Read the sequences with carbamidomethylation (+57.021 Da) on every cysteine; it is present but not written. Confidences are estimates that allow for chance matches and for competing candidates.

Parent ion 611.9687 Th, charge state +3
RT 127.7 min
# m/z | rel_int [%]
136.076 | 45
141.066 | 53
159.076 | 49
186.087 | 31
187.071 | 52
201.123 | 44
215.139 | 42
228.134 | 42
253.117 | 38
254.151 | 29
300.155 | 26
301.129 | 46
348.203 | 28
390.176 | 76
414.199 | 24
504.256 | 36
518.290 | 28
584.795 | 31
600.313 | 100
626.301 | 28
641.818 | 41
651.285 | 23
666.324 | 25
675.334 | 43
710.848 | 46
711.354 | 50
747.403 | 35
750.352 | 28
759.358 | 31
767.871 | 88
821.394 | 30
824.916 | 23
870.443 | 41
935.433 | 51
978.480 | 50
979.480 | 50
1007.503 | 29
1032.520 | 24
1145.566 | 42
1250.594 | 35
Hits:
1) ADINAVNEHGNVPLHYA [near certain, 99%]
PTMs: none
Calculated mass: 1832.8806 Da
Error: +2.0 ppm
Intensity explained: 60%
Backbone bonds with an ion: 11 of 16
From protein: Scaffold protein ILK (ILK, Q13418)
Taxon: Homo sapiens
Order not fixed by the main ion series: A1-D2, N7-E8, G10-V12, Y16-A17
Assigned peaks: 253.117 is y2, 390.176 is y3, 600.313 is y5, 870.443 is y8, 1007.503 is y9, 504.256 is y9 2+, 1250.594 is y11, 675.334 is y12 2+, 710.848 is y13 2+, 767.871 is y14 2+, 187.071 is b2, 300.155 is b3, 414.199 is b4, 666.324 is b13 2+, 759.358 is y14-NH3 2+, 159.076 is a2, 186.087 is int NA, 228.134 is int IN, 301.129 is int HY, 348.203 is int PLH, 136.076 is Imm-Y, 711.354 is y13 2+ iso1

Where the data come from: Sample organism: Homo sapiens. Conditions of this sample: material: peripheral blood mononuclear cell nuclear extract; treatment: none (nuclear proteome); extract: nuclear extract, FASP digest; method: label-free, SAX fractionation; fraction: SAX pH 8. Ions fragmented via HCD.